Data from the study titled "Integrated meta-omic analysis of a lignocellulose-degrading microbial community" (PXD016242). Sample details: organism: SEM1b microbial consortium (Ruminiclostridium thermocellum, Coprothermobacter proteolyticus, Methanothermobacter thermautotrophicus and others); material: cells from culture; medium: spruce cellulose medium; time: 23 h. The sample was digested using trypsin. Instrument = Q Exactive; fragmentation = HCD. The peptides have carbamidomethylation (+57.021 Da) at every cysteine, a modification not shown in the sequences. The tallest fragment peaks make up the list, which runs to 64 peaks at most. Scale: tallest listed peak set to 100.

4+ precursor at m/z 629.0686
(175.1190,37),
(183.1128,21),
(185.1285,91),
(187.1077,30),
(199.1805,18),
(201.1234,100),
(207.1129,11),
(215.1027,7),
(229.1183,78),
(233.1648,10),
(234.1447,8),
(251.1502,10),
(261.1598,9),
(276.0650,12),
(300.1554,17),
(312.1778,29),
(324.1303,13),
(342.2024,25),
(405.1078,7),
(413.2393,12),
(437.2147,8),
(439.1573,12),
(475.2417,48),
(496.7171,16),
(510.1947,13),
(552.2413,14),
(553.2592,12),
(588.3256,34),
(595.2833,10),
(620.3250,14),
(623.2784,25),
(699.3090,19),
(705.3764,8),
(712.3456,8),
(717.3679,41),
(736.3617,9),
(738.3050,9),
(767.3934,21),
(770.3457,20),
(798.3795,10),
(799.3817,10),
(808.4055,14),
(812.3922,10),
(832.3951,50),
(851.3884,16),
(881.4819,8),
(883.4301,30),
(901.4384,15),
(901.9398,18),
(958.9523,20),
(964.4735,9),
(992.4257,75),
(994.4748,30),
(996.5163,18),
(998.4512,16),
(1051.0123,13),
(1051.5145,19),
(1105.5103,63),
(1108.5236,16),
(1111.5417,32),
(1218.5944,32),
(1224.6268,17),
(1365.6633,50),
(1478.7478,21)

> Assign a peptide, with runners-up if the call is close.
AILDLADGEHLFILCDELYHR (confidence 99%)

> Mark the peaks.
  175.1190 y1
  312.1778 y2
  475.2417 y3
  588.3256 y4
  717.3679 y5
  832.3951 y6
  992.4257 y7
  496.7171 y7^2
  1105.5103 y8
  553.2592 y8^2
  1218.5944 y9
  1365.6633 y10
  1478.7478 y11
  808.4055 y12^2
  901.4384 y14^2
  958.9523 y15^2
  994.4748 y16^2
  1051.0123 y17^2
  1108.5236 y18^2
  185.1285 b2
  413.2393 b4
  201.1234 int(LD-CO)
  229.1183 int(LD)
  233.1648 int(LF-CO)
  251.1502 int(HL)
  261.1598 int(LF)
  276.0650 int(CD)
  300.1554 int(DLA)
  324.1303 int(GEH)
  342.2024 int(ILD)
  405.1078 int(CDE)
  437.2147 int(GEHL)
  439.1573 int(DGEH)
  901.9398 y14^2 iso1
  1051.5145 y17^2 iso1

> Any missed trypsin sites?
Zero.

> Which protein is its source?
Aminotransferase (COPRO5265_1194, B5Y9Q5, Coprothermobacter proteolyticus), residues 188 to 208.

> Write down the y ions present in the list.
y1, y2, y3, y4, y5, y6, y7, y8, y9, y10, y11, y12, y14, y15, y16, y17 and y18.

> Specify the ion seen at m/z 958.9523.
The ion observed at m/z 958.9523 is y15^2. It represents the last 15 residues (DGEHLFILCDELYHR), charge 2+.